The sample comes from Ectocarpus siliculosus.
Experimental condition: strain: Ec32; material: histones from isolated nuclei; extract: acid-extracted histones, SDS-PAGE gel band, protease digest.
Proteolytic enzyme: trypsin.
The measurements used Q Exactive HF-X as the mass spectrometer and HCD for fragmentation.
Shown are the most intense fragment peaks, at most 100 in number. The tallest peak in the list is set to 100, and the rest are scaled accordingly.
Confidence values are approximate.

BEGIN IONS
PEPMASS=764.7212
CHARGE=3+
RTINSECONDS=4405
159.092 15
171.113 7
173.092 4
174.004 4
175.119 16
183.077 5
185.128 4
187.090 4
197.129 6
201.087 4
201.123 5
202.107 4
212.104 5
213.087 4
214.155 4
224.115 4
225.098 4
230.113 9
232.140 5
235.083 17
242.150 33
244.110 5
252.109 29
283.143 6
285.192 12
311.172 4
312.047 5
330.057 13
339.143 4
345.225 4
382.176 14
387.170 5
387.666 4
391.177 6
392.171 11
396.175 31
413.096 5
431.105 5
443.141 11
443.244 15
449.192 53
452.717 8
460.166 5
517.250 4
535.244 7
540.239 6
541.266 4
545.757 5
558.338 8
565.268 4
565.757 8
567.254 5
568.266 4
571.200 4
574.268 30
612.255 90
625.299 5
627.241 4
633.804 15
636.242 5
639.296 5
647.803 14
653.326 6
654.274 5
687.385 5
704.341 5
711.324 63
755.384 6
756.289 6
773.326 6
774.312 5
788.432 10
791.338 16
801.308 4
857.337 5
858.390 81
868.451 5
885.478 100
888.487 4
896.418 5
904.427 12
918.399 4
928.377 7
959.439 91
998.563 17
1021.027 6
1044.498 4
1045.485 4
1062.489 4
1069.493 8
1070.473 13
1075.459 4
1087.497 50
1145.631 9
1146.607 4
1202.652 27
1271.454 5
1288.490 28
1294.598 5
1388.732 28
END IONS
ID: NHSLDSHIWGFLPTENVIGR (confidence 0.99)
Modified residues: none
Precursor error: -1.3 ppm
Species: Ectocarpus siliculosus
Residues the ladder does not order: N1-H2, L4-D5, S6-H7, T14-E15, N16-V17
Fragment ions:
885.48  y8
396.18  b7++
574.27  b10++
252.11  b2
1388.73  y12
1202.65  y11
998.56  y9
235.08  b2-NH3
791.34  b7
175.12  y1
159.09  imm W
443.24  y8++
647.80  b11++
904.43  b8
788.43  y7
1145.63  y10
452.72  b8++
558.34  y5
565.76  b10-NH3++
773.33  b7-H2O
391.18  int WGF
1021.03  y18++
545.76  b9++
387.17  b7-H2O++
774.31  b7-NH3
567.25  b5
1294.60  b11
232.14  y2
868.45  y8-NH3
704.34  b12++
224.12  a2
565.27  b10-H2O++
387.67  b7-NH3++
339.14  b3
345.23  y3